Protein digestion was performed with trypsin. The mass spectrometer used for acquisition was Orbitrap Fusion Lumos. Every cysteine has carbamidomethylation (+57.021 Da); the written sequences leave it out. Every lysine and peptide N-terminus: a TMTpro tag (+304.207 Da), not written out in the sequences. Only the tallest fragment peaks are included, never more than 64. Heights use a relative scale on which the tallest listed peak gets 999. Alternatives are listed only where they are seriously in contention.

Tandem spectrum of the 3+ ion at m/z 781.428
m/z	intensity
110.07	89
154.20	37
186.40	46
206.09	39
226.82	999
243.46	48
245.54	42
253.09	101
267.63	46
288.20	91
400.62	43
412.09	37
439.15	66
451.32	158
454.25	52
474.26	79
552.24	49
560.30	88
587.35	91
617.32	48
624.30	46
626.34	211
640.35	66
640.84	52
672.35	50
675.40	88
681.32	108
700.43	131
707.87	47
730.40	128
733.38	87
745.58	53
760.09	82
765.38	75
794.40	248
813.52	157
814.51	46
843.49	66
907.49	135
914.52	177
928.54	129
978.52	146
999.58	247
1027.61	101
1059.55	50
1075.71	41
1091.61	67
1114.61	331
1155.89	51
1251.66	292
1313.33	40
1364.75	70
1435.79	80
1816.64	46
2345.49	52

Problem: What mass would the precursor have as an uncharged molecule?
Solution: That works out to 2341.262 Da: (m/z − 1.00728) × 3.

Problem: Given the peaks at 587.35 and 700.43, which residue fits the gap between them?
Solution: The match is leucine or isoleucine (L/I): gap 113.08, residue mass 113.08.

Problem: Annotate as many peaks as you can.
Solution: y2+ (288.20), y4+ (474.26), y5+ (587.35), y6+ (700.43), y7+ (813.52), y8+ (928.54), y9+ (999.58), y10+ (1114.61), y11+ (1251.66), y11++ (626.34), y12+ (1364.75), y13+ (1435.79), b3+ (624.30), b4+ (681.32), b5+ (794.40), b6+ (907.49), b7+ (978.52), b8+ (1091.61), b10++ (672.35), b11++ (707.87), b12++ (765.38), y11-H2O++ (617.32), b3-CH4SO+ (560.30), b5-CH4SO+ (730.40), b6-CH4SO+ (843.49), b8-CH4SO+ (1027.61), precursor-CH4SO+++ (760.09), HD internal (253.09), HDAD internal (439.15), immonium H (110.07)

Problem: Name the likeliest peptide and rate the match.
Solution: M(ox)GN(deam)GLLAIHDADILLGELR (98%)

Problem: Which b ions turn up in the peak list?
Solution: b3, b4, b5, b6, b7, b8, b10, b11 and b12.

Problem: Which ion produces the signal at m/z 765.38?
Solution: That peak, m/z 765.38, is b12++: the first 12 residues (MGNGLLAIHDAD), charge 2+.

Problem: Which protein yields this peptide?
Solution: Xaa-Pro aminopeptidase (pepP, Q6MR92), residues 156 to 174.